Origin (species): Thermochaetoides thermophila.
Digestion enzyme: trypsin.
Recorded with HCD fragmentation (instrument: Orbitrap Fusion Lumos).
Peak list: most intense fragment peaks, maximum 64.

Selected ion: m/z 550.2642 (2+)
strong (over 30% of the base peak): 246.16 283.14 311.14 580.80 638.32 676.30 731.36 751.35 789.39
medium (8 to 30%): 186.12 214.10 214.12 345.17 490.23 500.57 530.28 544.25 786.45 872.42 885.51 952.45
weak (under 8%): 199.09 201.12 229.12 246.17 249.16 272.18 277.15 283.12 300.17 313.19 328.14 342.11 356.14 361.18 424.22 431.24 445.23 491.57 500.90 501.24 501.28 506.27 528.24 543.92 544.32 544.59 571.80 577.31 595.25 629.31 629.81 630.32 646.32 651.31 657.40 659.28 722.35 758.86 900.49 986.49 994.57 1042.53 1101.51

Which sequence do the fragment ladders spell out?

The precursor at m/z 550.2642, charge 2+, has a neutral mass of 1098.514 Da.

In the y series, reading runs from the C-terminus and begins at water plus a proton (19.018):
y2 246.16: +227.14 = a gap that fits A + R, or L/I + N, or Q + V (order open)
y3 361.18: +115.02 = D
y4 490.23: +129.05 = E
y5 676.30: +186.07 = W
y6 789.39: +113.09 = L/I
y7 952.45: +163.06 = Y
Gap between the last y ion and the whole peptide (MH+): 147.07 = F

b ladder, starting at 1.007 for a proton, read from the N-terminus:
b2 311.14: +310.13 = a gap that fits F + Y (order open)
b3 424.22: +113.08 = L/I

So far the sequence reads FYLWED[227.14], with masses in place of the unread parts. Any L could be I.

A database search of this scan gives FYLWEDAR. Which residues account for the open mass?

The gap of 227.14 is AR, calculated 227.138.
The whole peptide comes to 1098.513 Da, against 1098.514 measured.

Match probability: 99%
Marked peaks: 246.16 = y2, 283.14 = a2, 311.14 = b2, 361.18 = y3, 424.22 = b3, 490.23 = y4, 659.28 = y5-NH3, 676.30 = y5, 789.39 = y6, 952.45 = y7